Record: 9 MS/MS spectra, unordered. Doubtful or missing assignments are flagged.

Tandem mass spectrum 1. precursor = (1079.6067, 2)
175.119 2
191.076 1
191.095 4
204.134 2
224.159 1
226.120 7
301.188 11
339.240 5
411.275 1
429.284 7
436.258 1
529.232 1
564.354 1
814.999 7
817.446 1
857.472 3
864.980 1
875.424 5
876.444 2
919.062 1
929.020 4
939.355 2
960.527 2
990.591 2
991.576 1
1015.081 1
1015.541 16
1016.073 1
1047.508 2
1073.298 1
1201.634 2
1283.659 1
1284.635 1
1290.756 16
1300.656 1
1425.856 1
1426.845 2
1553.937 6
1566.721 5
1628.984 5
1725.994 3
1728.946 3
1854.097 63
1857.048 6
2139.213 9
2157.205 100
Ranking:
1. STDPQPIKPPRPVVTDKPGK with an M+1 precursor (prob. 90%)
Mods: none | Formula: C96H161N27O29 | Intensity explained: 73% | Cleavages seen: 6 of 19 | From protein: D-alanyl-D-alanine carboxypeptidase DacF (dacF, A0ABY3Z4N3) | Stretches of unproven order: S1-D3, P4-Q5, P6-K8, P9-D16, G19-K20
Interpreted peaks:
* 204.134 = y2
* 301.188 = y3
* 339.240 = PIK internal
* 411.275 = y4-18
* 429.284 = y4
* 436.258 = PQPI internal
* 529.232 = b5
* 564.354 = PQPIK internal
* 814.999 = y15^2
* 864.980 = b16^2
* 929.020 = b17^2
* 1290.756 = y12
* 1628.984 = y15
* 1728.946 = b16
* 1854.097 = y17
* 1857.048 = b17
* 2157.205 = prec

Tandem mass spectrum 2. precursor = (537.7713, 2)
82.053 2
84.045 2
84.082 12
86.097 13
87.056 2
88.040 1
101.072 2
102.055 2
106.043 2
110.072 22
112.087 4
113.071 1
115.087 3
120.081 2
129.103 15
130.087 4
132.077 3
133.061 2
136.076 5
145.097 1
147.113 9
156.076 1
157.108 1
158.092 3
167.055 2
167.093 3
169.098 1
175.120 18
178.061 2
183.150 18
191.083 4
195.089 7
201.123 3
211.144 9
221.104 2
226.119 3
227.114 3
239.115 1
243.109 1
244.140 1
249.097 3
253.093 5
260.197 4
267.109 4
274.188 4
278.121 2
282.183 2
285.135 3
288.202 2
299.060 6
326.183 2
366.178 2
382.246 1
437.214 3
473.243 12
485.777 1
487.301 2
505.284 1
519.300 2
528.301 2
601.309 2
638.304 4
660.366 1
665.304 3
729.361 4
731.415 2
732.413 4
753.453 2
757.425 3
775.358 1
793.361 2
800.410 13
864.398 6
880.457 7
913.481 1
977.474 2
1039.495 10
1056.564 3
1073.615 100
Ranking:
1. PLAGAGAGAM(+15.99)SR (prob. 60%)
Interpreted peaks:
* 86.097 = imm. L/I
* 112.087 = imm. R-17
* 157.108 = y1-18
* 158.092 = y1-17
* 175.120 = y1
* 183.150 = a2
* 211.144 = b2
* 244.140 = y2-18
* 282.183 = b3
* 601.309 = y7-64
* 665.304 = y7
* 729.361 = y9-64
* 775.358 = y9-18
* 793.361 = y9
* 864.398 = y10
* 913.481 = y11-64
* 977.474 = y11

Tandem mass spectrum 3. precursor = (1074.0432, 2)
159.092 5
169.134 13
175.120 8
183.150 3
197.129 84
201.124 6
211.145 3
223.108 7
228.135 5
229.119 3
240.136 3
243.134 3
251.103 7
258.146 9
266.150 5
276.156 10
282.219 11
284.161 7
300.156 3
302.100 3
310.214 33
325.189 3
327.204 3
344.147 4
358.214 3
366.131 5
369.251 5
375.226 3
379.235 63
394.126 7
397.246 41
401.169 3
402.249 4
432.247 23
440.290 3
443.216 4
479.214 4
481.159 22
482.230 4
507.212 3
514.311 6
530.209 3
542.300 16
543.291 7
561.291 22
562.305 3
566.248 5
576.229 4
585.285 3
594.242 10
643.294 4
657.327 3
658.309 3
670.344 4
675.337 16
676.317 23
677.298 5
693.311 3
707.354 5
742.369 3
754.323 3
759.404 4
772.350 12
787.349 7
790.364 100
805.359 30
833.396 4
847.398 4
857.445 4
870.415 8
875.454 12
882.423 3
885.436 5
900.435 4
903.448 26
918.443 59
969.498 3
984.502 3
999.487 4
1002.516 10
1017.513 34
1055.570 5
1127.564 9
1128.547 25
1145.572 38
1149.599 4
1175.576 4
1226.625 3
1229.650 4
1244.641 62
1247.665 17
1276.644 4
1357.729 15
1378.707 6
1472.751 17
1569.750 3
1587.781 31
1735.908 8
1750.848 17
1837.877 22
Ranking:
1. (+26.02)-LGISYDDIVQVLEDEGVEK (prob. 90%)
Mods: an acetaldehyde adduct on the N-terminus | Intensity explained: 83% | Cleavages seen: 16 of 18 | From protein: Transaldolase (tal2, A0ABY3ZE15) | Stretches of unproven order: L1-G2, E18-K19
Interpreted peaks:
* 169.134 = a2
* 197.129 = b2
* 201.124 = IS internal
* 223.108 = SY-28 internal
* 228.135 = VQ internal
* 229.119 = DI internal
* 243.134 = LE internal
* 251.103 = SY internal
* 258.146 = y2-18
* 276.156 = y2
* 282.219 = a3
* 302.100 = DEG internal
* 310.214 = b3
* 327.204 = VQV internal
* 344.147 = DDI internal
* 366.131 = SYD internal
* 369.251 = a4
* 375.226 = y3
* 379.235 = b4-18
* 394.126 = YDD internal
* 397.246 = b4
* 401.169 = DEGV internal
* 432.247 = y4
* 440.290 = IVQV internal
* 443.216 = DDIV internal
* 479.214 = ISYD internal
* 481.159 = SYDD internal
* 507.212 = YDDI internal
* 542.300 = b5-18
* 561.291 = y5
* 657.327 = b6-18
* 658.309 = y6-18
* 675.337 = b6
* 676.317 = y6
* 772.350 = b7-18
* 787.349 = y7-18
* 790.364 = b7
* 805.359 = y7
* 875.454 = a8
* 885.436 = b8-18
* 900.435 = y8-18
* 903.448 = b8
* 918.443 = y8
* 984.502 = b9-18
* 1002.516 = b9
* 1017.513 = y9
* 1127.564 = y10-18
* 1128.547 = y10-17
* 1145.572 = y10
* 1226.625 = y11-18
* 1229.650 = b11
* 1244.641 = y11
* 1357.729 = y12
* 1472.751 = y13
* 1587.781 = y14
* 1750.848 = y15
* 1837.877 = y16

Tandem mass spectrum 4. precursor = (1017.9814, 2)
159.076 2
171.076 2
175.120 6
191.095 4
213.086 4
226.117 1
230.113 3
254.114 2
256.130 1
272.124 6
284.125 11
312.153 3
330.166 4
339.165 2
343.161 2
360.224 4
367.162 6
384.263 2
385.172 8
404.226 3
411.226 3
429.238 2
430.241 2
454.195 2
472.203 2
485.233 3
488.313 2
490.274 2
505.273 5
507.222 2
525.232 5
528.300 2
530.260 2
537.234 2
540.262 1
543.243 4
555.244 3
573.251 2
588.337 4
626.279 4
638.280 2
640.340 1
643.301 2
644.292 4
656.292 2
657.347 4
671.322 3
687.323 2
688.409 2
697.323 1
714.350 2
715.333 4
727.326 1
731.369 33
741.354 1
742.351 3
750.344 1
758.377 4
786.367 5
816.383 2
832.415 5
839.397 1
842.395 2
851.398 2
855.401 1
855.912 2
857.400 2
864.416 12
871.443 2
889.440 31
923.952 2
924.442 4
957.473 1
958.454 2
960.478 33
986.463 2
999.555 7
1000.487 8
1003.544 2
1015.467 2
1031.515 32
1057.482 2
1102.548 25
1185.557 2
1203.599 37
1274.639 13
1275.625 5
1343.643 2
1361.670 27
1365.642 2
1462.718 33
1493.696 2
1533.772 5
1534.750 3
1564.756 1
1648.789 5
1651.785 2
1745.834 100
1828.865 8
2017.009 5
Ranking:
1. STTPN(+0.98)ATSATAAAGTPETGTAR (prob. 98%)
Mods: deamidation on N5 | Formula: C81H135N25O36 | Intensity explained: 73% | Cleavages seen: 16 of 21 | From protein: Pyridoxal 5'-phosphate synthase subunit PdxS (pdxS, A0ABY3ZAM8) | Stretches of unproven order: S1-T2, N5-A6, P16-E17, G19-A21
Interpreted peaks:
* 159.076 = SA internal
* 171.076 = b2-18
* 175.120 = y1
* 213.086 = PN(+0.98) internal
* 230.113 = AGT internal
* 256.130 = GTP internal
* 272.124 = b3-18
* 284.125 = PN(+0.98)A internal
* 385.172 = TPN(+0.98)A internal
* 404.226 = y4
* 472.203 = PN(+0.98)ATS internal
* 505.273 = y5
* 543.243 = PN(+0.98)ATSA internal
* 555.244 = b6-18
* 573.251 = b6
* 656.292 = b7-18
* 714.350 = y7-17
* 731.369 = y7
* 758.377 = y17-18^2
* 816.383 = y18-17^2
* 832.415 = y8
* 864.416 = y19-18^2
* 889.440 = y9
* 923.952 = y20^2
* 960.478 = y10
* 1031.515 = y11
* 1057.482 = b12-18
* 1102.548 = y12
* 1203.599 = y13
* 1274.639 = y14
* 1361.670 = y15
* 1462.718 = y16
* 1648.789 = y18
* 1745.834 = y19
* 1828.865 = y20-18

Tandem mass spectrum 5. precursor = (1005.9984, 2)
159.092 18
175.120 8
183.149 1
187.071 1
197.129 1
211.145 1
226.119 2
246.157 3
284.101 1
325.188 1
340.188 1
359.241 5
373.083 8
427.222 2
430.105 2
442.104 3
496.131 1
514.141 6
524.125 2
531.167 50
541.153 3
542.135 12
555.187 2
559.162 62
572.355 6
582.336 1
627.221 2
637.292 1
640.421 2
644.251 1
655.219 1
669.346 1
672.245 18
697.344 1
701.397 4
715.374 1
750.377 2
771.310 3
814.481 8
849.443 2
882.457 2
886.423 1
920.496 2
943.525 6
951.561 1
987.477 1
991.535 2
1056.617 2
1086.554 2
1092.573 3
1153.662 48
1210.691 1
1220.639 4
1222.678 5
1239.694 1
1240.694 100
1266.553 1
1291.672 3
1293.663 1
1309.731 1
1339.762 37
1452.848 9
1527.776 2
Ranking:
1. C(+57.02)DN(-17.03)WLVSPLEIENVLAR (prob. 75%)
Interpreted peaks:
* 159.092 = imm. W
* 175.120 = y1
* 183.149 = PL-28 internal
* 211.145 = PL internal
* 246.157 = y2
* 340.188 = PLE internal
* 359.241 = y3
* 373.083 = b3
* 427.222 = SPLE internal
* 531.167 = a4
* 541.153 = b4-18
* 542.135 = b4-17
* 559.162 = b4
* 572.355 = y5
* 644.251 = a5
* 655.219 = b5-17
* 672.245 = b5
* 701.397 = y6
* 771.310 = b6
* 814.481 = y7
* 943.525 = y8
* 1056.617 = y9
* 1153.662 = y10
* 1222.678 = y11-18
* 1240.694 = y11
* 1339.762 = y12
* 1452.848 = y13

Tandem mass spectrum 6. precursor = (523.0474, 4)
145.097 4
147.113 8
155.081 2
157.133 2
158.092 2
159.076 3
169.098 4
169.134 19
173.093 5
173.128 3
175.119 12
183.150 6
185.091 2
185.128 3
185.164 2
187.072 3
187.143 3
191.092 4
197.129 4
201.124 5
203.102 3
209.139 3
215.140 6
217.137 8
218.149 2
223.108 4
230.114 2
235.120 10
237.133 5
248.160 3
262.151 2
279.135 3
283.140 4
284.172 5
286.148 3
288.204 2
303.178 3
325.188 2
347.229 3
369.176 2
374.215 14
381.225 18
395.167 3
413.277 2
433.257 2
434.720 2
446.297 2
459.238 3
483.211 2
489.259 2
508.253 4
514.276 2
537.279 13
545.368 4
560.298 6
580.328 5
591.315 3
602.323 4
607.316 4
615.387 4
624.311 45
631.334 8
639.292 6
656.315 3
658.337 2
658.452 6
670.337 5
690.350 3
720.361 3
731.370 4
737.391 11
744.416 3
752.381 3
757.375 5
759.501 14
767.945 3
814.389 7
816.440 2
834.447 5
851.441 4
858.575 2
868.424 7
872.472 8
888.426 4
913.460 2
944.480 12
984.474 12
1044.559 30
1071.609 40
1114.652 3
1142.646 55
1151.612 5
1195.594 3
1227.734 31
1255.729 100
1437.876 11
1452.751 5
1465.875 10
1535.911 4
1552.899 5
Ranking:
1. PALRPAPRPDALPLSYAQR (prob. 98%)
Mods: none | Formula: C94H153N29O25 | Intensity explained: 52% | Cleavages seen: 10 of 18 | From protein: Tyrocidine synthase 3 (tycC3, A0ABY3YY77) | Stretches of unproven order: P1-A2, L3-D10
Interpreted peaks:
* 157.133 = AL-28 internal
* 158.092 = y1-17
* 159.076 = DA-28 internal
* 169.098 = b2
* 173.128 = LS-28 internal
* 175.119 = y1
* 185.128 = AL internal
* 187.072 = DA internal
* 201.124 = LS internal
* 303.178 = y2
* 374.215 = y3
* 537.279 = y4
* 607.316 = y11-17^2
* 624.311 = y5
* 737.391 = y6
* 767.945 = b15-18^2
* 816.440 = y7-18
* 834.447 = y7
* 1071.609 = b10
* 1114.652 = a11
* 1142.646 = b11
* 1227.734 = a12
* 1255.729 = b12
* 1437.876 = a14
* 1465.875 = b14
* 1552.899 = b15

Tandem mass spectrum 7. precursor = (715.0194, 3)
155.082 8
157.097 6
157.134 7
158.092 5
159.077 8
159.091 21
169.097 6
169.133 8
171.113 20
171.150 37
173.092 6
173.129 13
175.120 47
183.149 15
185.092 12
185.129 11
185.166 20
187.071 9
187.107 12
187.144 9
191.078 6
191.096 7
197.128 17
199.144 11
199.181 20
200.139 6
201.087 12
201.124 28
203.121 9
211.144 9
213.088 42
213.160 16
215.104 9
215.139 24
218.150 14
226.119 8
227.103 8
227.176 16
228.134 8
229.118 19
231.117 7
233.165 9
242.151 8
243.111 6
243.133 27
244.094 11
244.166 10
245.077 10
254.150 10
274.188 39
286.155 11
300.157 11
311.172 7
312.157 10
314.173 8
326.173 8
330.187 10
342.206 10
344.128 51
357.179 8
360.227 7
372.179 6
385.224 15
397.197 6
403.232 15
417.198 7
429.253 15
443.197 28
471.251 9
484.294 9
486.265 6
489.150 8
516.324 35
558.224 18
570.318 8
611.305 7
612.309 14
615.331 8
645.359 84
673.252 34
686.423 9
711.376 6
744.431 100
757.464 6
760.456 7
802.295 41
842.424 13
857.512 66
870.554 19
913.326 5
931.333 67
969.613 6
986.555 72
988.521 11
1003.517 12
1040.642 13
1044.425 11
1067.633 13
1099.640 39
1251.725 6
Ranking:
1. (+26.02)-ADMVDDEEILELVELEVR (prob. 90%)
Mods: an acetaldehyde adduct on the N-terminus | Intensity explained: 61% | Cleavages seen: 15 of 17 | From protein: Elongation factor Tu (tuf2, A0ABY3Z539) | Stretches of unproven order: A1-D2, E14-L15
Interpreted peaks:
* 158.092 = y1-17
* 175.120 = y1
* 185.092 = a2
* 185.166 = LV-28 internal
* 187.107 = VD-28 internal
* 199.181 = IL-28 internal
* 201.124 = VE-28 internal
* 203.121 = MV-28 internal
* 213.088 = b2
* 213.160 = LV internal
* 215.104 = VD internal
* 215.139 = EI-28 internal
* 227.176 = IL internal
* 229.118 = VE internal
* 231.117 = MV internal
* 243.133 = EI internal
* 245.077 = DE internal
* 274.188 = y2
* 342.206 = ELV internal
* 344.128 = b3
* 372.179 = EEI internal
* 385.224 = y3-18
* 403.232 = y3
* 443.197 = b4
* 489.150 = DDEE internal
* 558.224 = b5
* 645.359 = y5
* 673.252 = b6
* 744.431 = y6
* 802.295 = b7
* 842.424 = y14-17^2
* 857.512 = y7
* 913.326 = b8-18
* 931.333 = b8
* 986.555 = y8
* 1044.425 = b9
* 1099.640 = y9

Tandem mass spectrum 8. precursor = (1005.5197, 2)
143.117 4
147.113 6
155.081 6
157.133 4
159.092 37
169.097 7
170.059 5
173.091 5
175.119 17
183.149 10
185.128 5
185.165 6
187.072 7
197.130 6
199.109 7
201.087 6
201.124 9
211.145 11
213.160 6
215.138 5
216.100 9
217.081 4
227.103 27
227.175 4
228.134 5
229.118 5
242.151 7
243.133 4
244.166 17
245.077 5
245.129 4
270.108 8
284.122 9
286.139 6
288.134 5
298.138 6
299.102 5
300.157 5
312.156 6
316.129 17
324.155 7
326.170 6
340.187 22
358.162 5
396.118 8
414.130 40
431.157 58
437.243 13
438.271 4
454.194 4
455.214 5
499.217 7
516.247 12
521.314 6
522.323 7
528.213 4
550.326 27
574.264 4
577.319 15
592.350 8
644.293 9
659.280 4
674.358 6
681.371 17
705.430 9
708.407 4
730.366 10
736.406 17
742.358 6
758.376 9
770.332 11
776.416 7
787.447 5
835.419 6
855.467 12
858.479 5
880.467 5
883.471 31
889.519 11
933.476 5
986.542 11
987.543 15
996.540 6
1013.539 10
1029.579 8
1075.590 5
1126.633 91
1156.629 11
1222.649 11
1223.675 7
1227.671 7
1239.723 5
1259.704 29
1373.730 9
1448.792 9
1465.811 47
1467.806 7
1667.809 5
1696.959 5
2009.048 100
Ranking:
1. WEDLPELPPELIWFPK with an M+1 precursor (prob. 90%)
Mods: none | Formula: C100H141N19O25 | Intensity explained: 45% | Cleavages seen: 9 of 15 | From protein: Squalene--hopene cyclase (shc1, A0ABY3YUN0) | Stretches of unproven order: W1-E2, P5-E6, P9-I12, W13-F14
Interpreted peaks:
* 147.113 = y1
* 159.092 = imm. W
* 244.166 = y2
* 288.134 = a2
* 316.129 = b2
* 324.155 = PPE internal
* 326.170 = DLP internal
* 340.187 = LPE internal
* 358.162 = EDL internal
* 431.157 = b3
* 437.243 = PELP internal
* 455.214 = EDLP internal
* 550.326 = PPELI internal
* 577.319 = y4
* 736.406 = PPELIW internal
* 770.332 = b6
* 1029.579 = y8
* 1126.633 = y9
* 1239.723 = y10
* 1448.792 = y12-17
* 1465.811 = y12
* 2009.048 = prec

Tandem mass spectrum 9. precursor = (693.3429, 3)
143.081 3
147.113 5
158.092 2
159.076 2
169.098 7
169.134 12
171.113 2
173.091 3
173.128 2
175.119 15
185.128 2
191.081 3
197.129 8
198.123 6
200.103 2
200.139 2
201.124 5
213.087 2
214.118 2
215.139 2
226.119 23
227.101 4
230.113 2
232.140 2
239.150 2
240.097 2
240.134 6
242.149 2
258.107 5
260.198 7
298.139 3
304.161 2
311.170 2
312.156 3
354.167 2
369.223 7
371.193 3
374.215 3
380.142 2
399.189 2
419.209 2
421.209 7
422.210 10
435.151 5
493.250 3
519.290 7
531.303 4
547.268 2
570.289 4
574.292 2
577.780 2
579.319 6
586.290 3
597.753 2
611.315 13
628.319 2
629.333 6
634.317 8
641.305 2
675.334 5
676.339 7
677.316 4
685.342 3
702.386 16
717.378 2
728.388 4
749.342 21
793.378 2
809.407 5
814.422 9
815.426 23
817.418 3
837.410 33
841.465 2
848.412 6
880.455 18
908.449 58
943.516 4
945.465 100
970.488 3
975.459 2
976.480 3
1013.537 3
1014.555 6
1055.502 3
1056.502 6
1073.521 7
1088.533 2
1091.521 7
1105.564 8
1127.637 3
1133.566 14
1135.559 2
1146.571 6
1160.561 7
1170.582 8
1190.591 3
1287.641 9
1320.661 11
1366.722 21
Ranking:
1. VRPEEPEAPQPVDDSLSGR (prob. 99%)
Mods: none | Formula: C87H140N26O33 | Intensity explained: 57% | Cleavages seen: 11 of 18 | From protein: histidine kinase (barA1, A0ABY3YRU7) | Specificity: one end was not made by the enzyme | Stretches of unproven order: V1-E5, P6-E7, S15-S17
Interpreted peaks:
* 158.092 = y1-17
* 169.098 = AP internal
* 169.134 = PV-28 internal
* 173.128 = SL-28 internal
* 175.119 = y1
* 197.129 = PV internal
* 198.123 = PQ-28 internal
* 201.124 = SL internal
* 226.119 = PQ internal
* 227.101 = PE internal
* 232.140 = y2
* 239.150 = b2-17
* 298.139 = PEA internal
* 312.156 = PVD internal
* 419.209 = b7^2
* 519.290 = y5
* 611.315 = b5
* 634.317 = y6
* 677.316 = y13-17^2
* 749.342 = y7
* 837.410 = b7
* 848.412 = y8
* 880.455 = a8
* 908.449 = b8
* 945.465 = y9
* 1056.502 = y10-17
* 1073.521 = y10
* 1105.564 = a10
* 1133.566 = b10
* 1170.582 = y11

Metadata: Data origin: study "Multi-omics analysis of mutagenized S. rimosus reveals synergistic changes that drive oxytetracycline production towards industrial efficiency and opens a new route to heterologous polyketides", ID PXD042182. This sample is of Streptomyces rimosus subsp. rimosus origin. Multi-omics comparison of wild-type Streptomyces rimosus with a classical-mutagenesis oxytetracycline hyperproducer, and a derivative in which the oxytetracycline cluster was deleted, grown in mannitol minimal medium. Label-free proteomes were taken during the oxytetracycline production phase (24 h) in biological triplicates. The runs here are MaxQuant peak-list partitions that each contain spectra from all samples. Digestion enzyme: trypsin. Tandem mass spectra were obtained on Q Exactive HF. Fragment m/z values are singly charged equivalents where a charge could be assigned, and as recorded otherwise.